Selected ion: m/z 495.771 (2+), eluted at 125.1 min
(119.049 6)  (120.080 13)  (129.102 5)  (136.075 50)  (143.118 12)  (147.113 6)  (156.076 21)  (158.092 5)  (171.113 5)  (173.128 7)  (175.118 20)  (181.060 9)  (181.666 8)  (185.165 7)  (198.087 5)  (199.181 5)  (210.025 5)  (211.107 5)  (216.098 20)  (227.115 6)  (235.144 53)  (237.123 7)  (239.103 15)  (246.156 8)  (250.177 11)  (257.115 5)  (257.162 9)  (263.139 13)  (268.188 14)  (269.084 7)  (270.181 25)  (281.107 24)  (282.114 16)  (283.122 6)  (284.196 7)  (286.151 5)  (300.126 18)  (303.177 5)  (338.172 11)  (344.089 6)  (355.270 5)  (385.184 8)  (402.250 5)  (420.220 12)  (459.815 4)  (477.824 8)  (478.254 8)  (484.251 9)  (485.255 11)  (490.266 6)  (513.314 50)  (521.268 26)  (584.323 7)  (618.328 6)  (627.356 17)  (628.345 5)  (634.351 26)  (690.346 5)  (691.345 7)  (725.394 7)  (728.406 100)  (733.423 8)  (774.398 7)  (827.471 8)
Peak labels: 175.118 is y1 +R | 303.177 is y2 +Q | 513.314 is y4 +PI | 257.162 is y4++ | 627.356 is y5 +N | 728.406 is y6 +T | 827.471 is y7 +V | 263.139 is b2 +YV | 158.092 is y1-NH3 | 286.151 is y2-NH3 | 235.144 is a2 | 136.075 is imm Y
Putative peptide: YVTNPIQR
Reliability: confident
Competing matches: n/a
Calculated mass: 989.5294 Da | Species: Mycobacterium tuberculosis | Residues whose order the peaks leave open: P5-I6

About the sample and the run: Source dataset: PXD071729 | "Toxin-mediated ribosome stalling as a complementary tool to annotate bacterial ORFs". The origin of the sample is Mycobacterium tuberculosis H37Rv. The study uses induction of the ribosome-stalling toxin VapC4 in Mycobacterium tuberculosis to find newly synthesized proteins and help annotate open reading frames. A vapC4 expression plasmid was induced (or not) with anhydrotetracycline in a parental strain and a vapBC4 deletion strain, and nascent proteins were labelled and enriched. Protein cleavage by trypsin. For these measurements the instrument was Orbitrap Eclipse.